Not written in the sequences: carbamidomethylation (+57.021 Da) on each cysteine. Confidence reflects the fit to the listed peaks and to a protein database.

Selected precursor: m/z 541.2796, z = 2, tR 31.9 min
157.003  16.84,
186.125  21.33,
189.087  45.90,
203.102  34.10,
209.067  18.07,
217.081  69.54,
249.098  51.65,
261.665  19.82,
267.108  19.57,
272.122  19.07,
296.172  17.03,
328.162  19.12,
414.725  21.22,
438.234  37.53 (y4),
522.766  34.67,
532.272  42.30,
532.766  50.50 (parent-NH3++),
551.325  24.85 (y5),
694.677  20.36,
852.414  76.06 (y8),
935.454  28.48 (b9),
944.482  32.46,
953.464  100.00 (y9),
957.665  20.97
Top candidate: KTGEDIGSFK
Certainty: firm, 99%
Lower-ranked matches: nothing close
Elemental formula: C47H76N12O17; Calculated mass: 1080.5451 Da; Backbone bonds with an ion: 5 of 9; Protein: Uncharacterized protein aq_1627 (aq_1627, O67549); Location: 116-125; Taxon: Aquifex aeolicus; Observed mass: 1080.545 Da

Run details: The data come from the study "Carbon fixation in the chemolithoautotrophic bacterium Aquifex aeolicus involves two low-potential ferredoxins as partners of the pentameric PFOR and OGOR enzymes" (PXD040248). The analysed material came from Aquifex aeolicus. Recorded for this sample: strain: VF5; material: cells; medium: SME mineral medium with H2/CO2 and thiosulfate; time: late exponential phase; extract: soluble fraction. Digested with trypsin. Tandem mass spectra were obtained on Q Exactive by means of HCD fragmentation.